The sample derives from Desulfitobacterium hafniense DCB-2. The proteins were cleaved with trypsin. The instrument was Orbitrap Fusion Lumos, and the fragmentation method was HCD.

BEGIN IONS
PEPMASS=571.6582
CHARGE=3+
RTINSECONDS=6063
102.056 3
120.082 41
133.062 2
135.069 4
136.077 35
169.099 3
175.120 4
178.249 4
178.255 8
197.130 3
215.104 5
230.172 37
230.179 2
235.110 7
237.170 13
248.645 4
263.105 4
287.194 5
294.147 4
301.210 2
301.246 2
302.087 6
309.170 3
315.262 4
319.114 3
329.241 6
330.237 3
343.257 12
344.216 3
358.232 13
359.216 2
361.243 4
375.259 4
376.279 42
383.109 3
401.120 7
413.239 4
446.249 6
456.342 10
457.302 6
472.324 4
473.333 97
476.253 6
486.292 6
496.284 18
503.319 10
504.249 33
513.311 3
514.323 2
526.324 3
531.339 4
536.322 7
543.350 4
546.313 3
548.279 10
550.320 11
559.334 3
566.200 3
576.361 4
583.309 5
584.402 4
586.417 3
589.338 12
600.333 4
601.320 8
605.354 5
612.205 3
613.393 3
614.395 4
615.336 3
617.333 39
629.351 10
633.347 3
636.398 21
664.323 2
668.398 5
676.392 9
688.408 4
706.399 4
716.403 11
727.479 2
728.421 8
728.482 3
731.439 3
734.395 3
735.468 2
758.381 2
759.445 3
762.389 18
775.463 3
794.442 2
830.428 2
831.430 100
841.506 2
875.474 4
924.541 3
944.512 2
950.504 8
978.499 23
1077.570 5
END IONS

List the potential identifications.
{"(+229.16)-GGC(+57.02)LVDFVYPK(+229.16)": 0.99}

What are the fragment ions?
120.082 (imm F), 136.077 (imm Y), 215.104 (int VD), 230.172 (whole tag), 235.110 (int DF-28), 237.170 (y(2)^2), 263.105 (int DF), 287.194 (b(1)), 344.216 (b(2)), 376.279 (y(1)), 473.333 (y(2)), 476.253 (a(3)), 504.249 (b(3)), 589.338 (a(4)), 617.333 (b(4)), 636.398 (y(3)), 688.408 (a(5)), 716.403 (b(5)), 735.468 (y(4)), 831.430 (b(6)), 950.504 (a(7)), 978.499 (b(7)), 1077.570 (b(8))